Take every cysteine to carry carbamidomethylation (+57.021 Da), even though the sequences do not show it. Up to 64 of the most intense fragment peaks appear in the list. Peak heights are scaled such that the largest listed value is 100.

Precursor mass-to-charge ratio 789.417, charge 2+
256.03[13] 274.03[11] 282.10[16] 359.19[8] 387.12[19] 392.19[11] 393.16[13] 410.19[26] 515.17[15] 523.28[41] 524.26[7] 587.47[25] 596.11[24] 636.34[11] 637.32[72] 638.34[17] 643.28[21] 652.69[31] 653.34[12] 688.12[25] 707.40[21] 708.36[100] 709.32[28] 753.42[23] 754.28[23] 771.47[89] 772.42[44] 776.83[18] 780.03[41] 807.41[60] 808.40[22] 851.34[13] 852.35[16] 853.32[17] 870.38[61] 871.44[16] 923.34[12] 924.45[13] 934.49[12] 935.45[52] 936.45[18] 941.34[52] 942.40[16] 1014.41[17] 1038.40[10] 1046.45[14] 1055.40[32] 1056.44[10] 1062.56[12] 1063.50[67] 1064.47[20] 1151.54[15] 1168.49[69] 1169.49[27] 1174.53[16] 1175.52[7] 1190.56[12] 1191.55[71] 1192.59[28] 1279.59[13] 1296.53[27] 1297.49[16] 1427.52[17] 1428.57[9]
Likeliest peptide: DSAIQQQVANLQMK(+4)
Assignment confidence: 0.99
Modifications: a SILAC label on K14 | Theoretical neutral mass: 1576.8181 Da | Explained intensity: 85% | Bonds covered: 11 of 13 | Neutral mass: 1576.819 Da | Order taken from the database: D1-A3
Peaks accounted for: 256.03 = b3-H2O | 274.03 = b3 | 282.10 = y2 | 359.19 = a4 | 387.12 = b4 | 392.19 = y3-H2O | 393.16 = y3-NH3 | 410.19 = y3 | 515.17 = b5 | 523.28 = y4 | 524.26 = y4+i | 637.32 = y5 | 638.34 = y5+i | 643.28 = b6 | 652.69 = y11^2 | 708.36 = y6 | 709.32 = y6+i | 771.47 = b7 | 772.42 = b7+i | 780.03 = p-H2O^2 | 807.41 = y7 | 808.40 = y7+i | 852.35 = b8-H2O | 853.32 = b8-NH3 | 870.38 = b8 | 871.44 = b8+i | 923.34 = b9-H2O | 924.45 = b9-NH3 | 935.45 = y8 | 936.45 = y8+i | 941.34 = b9 | 942.40 = b9+i | 1038.40 = b10-NH3 | 1046.45 = y9-NH3 | 1055.40 = b10 | 1056.44 = b10+i | 1063.50 = y9 | 1064.47 = y9+i | 1151.54 = b11-NH3 | 1168.49 = b11 | 1169.49 = b11+i | 1174.53 = y10-NH3 | 1175.52 = y10-NH3+i | 1191.55 = y10 | 1192.59 = y10+i | 1279.59 = b12-NH3 | 1296.53 = b12 | 1297.49 = b12+i | 1427.52 = b13 | 1428.57 = b13+i

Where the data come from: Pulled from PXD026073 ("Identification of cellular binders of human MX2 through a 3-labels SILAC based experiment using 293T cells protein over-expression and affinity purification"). Origin (species): Homo sapiens. Conditions of this sample: strain: 293T; material: cell lysate; extract: streptavidin affinity purification. Digestion enzyme: trypsin. Acquired on LTQ Orbitrap Velos. Fragments were measured at unit resolution, so match them within 0.5 m/z.